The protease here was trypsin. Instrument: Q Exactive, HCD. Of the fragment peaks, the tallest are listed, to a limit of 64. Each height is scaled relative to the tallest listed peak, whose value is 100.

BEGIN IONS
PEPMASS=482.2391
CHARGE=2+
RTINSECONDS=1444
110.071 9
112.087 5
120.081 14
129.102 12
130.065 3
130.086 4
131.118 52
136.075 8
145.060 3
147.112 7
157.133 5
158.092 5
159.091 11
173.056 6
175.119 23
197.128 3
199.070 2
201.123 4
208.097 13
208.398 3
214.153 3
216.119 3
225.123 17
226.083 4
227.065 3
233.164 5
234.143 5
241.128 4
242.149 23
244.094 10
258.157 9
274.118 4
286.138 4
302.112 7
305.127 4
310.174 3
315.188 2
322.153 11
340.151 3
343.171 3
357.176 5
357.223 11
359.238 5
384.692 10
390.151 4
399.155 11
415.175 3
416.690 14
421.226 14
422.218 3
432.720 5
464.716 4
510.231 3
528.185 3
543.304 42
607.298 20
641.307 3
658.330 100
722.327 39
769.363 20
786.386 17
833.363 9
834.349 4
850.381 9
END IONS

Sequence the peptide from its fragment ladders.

Precursor: m/z 482.2391; charge: 2+; neutral mass: 962.464 Da.

The y ions, taken from the C-terminus, build up from water plus a proton (19.018):
y1 175.119: +156.101 = R
y2 322.153: +147.034 = M(+15.99)
y3 421.226: +99.073 = V
y4 607.298: +186.072 = W
y5 722.327: +115.029 = D
y6 850.381: +128.054 = Q
Delta mass, final y ion to intact peptide (MH+): 113.09 = L/I

b ions read from the N-terminal end; the starting point is a proton (1.007):
b2 242.149: +241.142 = tentatively L/I + Q, order unknown
b3 357.176: +115.027 = D

We match the spectrum to LQDWVM[Oxidation]R, calculated mass 962.464 Da. Note that the steps do not separate L from I.

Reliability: secure
Fragment assignments:
- 112.09: imm. R-NH3
- 158.09: y1-NH3
- 159.09: imm. W
- 175.12: y1
- 214.15: a2
- 225.12: b2-NH3
- 242.15: b2
- 258.16: y2-CH4SO
- 305.13: y2-NH3
- 322.15: y2
- 340.15: b3-NH3
- 357.18: b3
- 357.22: y3-CH4SO
- 416.69: y6-H2O^2
- 421.23: y3
- 543.30: y4-CH4SO
- 607.30: y4
- 658.33: y5-CH4SO
- 722.33: y5
- 786.39: y6-CH4SO
- 833.36: y6-NH3
- 850.38: y6